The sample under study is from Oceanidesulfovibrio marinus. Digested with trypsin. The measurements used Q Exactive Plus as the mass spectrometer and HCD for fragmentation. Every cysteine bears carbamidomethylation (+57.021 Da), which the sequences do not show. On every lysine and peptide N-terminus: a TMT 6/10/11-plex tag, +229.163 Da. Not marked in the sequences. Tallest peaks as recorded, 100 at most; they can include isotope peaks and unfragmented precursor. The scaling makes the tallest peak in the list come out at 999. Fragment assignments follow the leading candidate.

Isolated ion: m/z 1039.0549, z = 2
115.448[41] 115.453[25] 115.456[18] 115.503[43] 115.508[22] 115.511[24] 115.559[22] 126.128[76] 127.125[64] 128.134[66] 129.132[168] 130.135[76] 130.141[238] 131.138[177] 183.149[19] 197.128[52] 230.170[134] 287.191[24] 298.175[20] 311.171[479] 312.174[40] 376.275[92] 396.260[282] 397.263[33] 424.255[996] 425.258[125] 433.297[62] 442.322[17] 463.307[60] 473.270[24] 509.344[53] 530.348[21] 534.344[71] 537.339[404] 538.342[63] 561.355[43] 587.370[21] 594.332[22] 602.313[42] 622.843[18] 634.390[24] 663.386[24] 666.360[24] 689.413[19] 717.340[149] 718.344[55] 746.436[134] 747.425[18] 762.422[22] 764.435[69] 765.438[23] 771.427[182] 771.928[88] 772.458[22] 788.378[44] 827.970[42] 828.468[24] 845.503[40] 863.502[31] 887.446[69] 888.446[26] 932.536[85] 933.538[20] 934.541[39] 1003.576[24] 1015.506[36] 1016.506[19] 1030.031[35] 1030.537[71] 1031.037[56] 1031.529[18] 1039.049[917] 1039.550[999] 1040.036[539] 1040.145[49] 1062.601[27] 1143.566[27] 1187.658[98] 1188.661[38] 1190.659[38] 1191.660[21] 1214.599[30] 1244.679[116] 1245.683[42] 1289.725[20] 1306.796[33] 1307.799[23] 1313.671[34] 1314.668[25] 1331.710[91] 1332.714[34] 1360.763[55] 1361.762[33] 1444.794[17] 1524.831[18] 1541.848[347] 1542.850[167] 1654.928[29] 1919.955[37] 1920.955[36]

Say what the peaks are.
reporter ion = 126.13, reporter ion = 127.13, reporter ion = 128.13, reporter ion = 129.13, reporter ion = 130.14, reporter ion = 130.14, reporter ion = 131.14, whole tag = 230.17, b1 = 287.19, y1 = 376.28, y2 = 463.31, b2 = 473.27, y3 = 534.34, b3 = 602.31, y4 = 663.39, b4 = 717.34, b4 13C = 718.34, y5 = 764.44, y5 13C = 765.44, b5 = 788.38, y6 = 863.50, b6 = 887.45, b6 13C = 888.45, y7 = 934.54, b7 = 1015.51, b7 13C = 1016.51, precursor-NH3 2+ = 1030.54, precursor-NH3 2+ 13C = 1031.04, precursor 2+ = 1039.05, precursor 2+ 13C = 1039.55, y8 = 1062.60, b8 = 1143.57, y9 = 1190.66, y9 13C = 1191.66, b9 = 1214.60, y10 = 1289.73, b10 = 1313.67, b10 13C = 1314.67, y11 = 1360.76, y11 13C = 1361.76

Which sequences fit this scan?
GWEDAVQQAVTEASK
Probability correct: 0.99

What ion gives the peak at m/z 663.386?
The ion y4 accounts for m/z 663.386: the last 4 residues (EASK), charge 1+.